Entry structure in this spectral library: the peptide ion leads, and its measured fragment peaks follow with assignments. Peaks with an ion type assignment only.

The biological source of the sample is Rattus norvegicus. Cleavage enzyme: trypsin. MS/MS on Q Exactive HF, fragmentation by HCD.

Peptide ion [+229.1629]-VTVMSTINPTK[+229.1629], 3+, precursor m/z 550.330
1) [574.378,100%] y3
2) [376.276,65%] y1
3) [529.356,60%] b3
4) [830.467,47%] b6-H2O
5) [688.421,45%] y4
6) [848.478,40%] b6
7) [230.171,39%] tag ion
8) [477.325,38%] y2
9) [287.692,33%] y3^2
10) [660.398,33%] b4
11) [104.053,30%] Imm-M
12) [729.419,27%] b5-H2O
13) [747.430,25%] b5
14) [430.288,14%] b2
15) [329.238,14%] b1
16) [943.553,11%] b7-H2O
17) [671.396,11%] y4-NH3
18) [459.312,8%] y2-H2O
19) [556.368,8%] y3-H2O
20) [961.562,7%] b7
21) [228.135,6%] int IN
22) [1075.606,6%] b8
23) [212.103,5%] int NP
24) [670.408,5%] y4-H2O
25) [301.245,5%] a1
Probability correct: 99%